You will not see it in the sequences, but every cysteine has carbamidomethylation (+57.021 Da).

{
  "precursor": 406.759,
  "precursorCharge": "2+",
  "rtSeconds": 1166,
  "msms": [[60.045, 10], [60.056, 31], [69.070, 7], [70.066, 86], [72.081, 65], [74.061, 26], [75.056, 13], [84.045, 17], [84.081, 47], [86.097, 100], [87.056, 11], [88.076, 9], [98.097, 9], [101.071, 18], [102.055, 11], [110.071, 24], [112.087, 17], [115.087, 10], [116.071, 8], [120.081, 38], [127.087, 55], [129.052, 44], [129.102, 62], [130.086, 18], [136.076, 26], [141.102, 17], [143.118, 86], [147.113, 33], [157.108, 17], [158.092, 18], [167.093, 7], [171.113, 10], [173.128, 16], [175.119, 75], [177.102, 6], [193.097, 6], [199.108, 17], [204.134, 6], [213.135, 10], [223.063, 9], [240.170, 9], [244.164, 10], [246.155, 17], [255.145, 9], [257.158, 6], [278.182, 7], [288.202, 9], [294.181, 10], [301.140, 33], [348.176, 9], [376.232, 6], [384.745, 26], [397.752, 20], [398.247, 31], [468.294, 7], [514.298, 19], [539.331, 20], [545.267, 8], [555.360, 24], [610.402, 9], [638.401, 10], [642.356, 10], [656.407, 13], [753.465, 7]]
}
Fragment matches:
y1	175.119
y5	555.360
y5^2	278.182
y6	656.407
b4	468.294
b5	539.331
b6	638.401
y1-H2O	157.108
y1-NH3	158.092
y2-NH3	257.158
a6	610.402
prec-H2O^2	397.752
prec-NH3^2	398.247
Imm-P	70.066
Imm-V	72.081
Imm-T	74.061
Imm-L/I	86.097
Imm-R-NH3	112.087
Assignment: RTPIAVR (confidence 95%)
Theoretical neutral mass: 811.5028 Da
Cleavages seen: 5 of 6
Measured neutral mass: 811.503 Da
Order taken from the database: P3-I4

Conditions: The sample: material: liver. Proteolysis was carried out with trypsin. Dissociation method: HCD.